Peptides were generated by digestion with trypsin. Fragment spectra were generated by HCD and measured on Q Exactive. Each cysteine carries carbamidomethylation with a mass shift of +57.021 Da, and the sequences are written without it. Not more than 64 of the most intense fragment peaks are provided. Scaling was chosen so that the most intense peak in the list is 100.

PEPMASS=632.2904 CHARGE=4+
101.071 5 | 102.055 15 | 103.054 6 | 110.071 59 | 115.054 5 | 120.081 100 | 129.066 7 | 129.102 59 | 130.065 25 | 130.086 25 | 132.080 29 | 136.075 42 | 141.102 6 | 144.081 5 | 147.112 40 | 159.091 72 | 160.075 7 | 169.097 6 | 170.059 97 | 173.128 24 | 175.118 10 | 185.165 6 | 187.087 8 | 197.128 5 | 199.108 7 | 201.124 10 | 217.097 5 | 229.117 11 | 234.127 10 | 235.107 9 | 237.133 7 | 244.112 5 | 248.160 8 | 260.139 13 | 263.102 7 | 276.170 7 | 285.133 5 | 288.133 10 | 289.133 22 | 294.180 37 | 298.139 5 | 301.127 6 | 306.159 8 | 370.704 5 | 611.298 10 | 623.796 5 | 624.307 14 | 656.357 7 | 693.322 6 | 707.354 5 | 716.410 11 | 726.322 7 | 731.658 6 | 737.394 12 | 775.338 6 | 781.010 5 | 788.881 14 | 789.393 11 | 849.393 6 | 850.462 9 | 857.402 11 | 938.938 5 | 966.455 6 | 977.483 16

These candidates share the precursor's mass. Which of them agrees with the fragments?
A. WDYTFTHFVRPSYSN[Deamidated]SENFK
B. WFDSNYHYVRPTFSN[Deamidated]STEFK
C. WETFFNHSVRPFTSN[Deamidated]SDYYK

B, peptide WFDSNYHYVRPTFSN[Deamidated]STEFK. b and y ions matched to peaks: 3 for A, 11 for B and 1 for C.

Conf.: probable, 95%
Fragment ions: 120.081 (Imm-F), 159.091 (Imm-W), 129.102 (y1-H2O), 110.071 (Imm-H), 136.075 (Imm-Y), 147.112 (y1), 294.180 (y2), 130.086 (y1-NH3), 102.055 (Imm-E), 788.881 (y13²⁺), 857.402 (b13²⁺), 611.298 (y5), 235.107 (int(FS)), 306.159 (y5²⁺), 276.170 (y2-H2O), 726.322 (y6), 263.102 (int(FD)), 199.108 (int(PT)), 731.658 (y18³⁺), 301.127 (int(YH)), 775.338 (b12-NH3²⁺), 693.322 (y17³⁺), 217.097 (int(FS-H2O)), 938.938 (y15²⁺), 707.354 (y12²⁺)